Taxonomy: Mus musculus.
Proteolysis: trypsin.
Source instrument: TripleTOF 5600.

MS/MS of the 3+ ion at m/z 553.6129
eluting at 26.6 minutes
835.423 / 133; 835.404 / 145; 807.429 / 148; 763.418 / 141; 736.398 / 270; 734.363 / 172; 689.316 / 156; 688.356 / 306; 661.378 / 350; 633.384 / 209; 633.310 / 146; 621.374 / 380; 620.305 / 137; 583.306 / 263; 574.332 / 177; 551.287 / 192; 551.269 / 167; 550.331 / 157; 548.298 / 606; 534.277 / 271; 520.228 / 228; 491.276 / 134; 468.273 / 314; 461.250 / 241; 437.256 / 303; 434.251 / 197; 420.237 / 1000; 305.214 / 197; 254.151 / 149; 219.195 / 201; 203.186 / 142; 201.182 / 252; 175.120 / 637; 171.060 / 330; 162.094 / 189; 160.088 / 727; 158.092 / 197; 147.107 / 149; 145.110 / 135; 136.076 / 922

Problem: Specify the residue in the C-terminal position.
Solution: That is arginine (R).

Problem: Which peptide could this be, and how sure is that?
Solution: [iTRAQ8plex]-DAGIYTC[Carbamidomethyl]IATNR - 90%

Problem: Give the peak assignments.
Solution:
136.08,immonium Y
158.09,y(1)-NH3
175.12,y(1)
305.21,whole tag
420.24,b(1)
461.25,y(4)
491.28,b(2)
548.30,b(3)
574.33,y(5)
620.31,y(11)²⁺
633.38,a(4)
661.38,b(4)
734.36,y(6)
835.40,y(7)

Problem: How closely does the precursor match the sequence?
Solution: Calculated m/z 553.6206 implies an error of -14.0 ppm.

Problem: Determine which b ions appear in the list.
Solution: b1, b2, b3 and b4.

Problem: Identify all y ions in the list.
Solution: y1, y4, y5, y6, y7 and y11.

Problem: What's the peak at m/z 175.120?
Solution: m/z 175.120 is due to y(1), that is, the last residue (R), charge 1+.